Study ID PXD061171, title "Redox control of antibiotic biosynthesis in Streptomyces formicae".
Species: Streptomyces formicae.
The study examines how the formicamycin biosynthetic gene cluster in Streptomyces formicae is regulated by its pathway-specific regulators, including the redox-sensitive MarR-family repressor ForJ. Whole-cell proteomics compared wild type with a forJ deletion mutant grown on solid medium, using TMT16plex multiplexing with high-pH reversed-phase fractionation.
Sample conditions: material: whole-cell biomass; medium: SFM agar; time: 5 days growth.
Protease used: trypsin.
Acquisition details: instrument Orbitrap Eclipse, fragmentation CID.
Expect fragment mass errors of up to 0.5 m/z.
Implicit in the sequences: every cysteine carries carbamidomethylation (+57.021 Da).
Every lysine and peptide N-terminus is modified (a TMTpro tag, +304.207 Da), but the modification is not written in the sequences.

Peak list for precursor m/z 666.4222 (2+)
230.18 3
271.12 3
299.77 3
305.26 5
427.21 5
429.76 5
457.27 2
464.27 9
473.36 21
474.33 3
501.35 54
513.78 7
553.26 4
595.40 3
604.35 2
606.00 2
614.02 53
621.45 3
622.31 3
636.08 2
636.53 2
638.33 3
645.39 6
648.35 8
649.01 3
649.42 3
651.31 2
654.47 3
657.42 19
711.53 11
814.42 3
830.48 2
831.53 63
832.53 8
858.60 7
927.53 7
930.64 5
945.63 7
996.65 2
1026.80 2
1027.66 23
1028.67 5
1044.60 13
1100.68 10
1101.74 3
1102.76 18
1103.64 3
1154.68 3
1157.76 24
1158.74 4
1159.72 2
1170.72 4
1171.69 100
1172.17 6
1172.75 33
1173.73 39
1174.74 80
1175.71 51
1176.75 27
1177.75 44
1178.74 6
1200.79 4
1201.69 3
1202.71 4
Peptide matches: {"PVPLFSVLR": "99%"}
Molecular formula: C58[13C]7H107N13[15N]2O14
Theoretical neutral mass: 1330.8297 Da
Mass error: +0.1 ppm
Protein match: histidine kinase (KY5_1430c, A0A291Q4I7)
Organism: Streptomyces formicae
Order taken from the database: P3-L4
Fragment ions: y_2-NH3+ 271.12 | a_2+ 473.36 | b_2+ 501.35 | y_5-NH3+ 604.35 | y_5+ 621.45 | prec-H2O++ 657.42 | b_4+ 711.53 | y_7-NH3+ 814.42 | y_7+ 831.53 | y_7+ 13C 832.53 | b_5+ 858.60 | b_6-H2O+ 927.53 | y_8+ 930.64 | b_6+ 945.63 | b_7-H2O+ 1026.80 | b_7-NH3+ 1027.66 | b_7-NH3+ 13C 1028.67 | b_7+ 1044.60 | b_8+ 1157.76 | b_8+ 13C 1158.74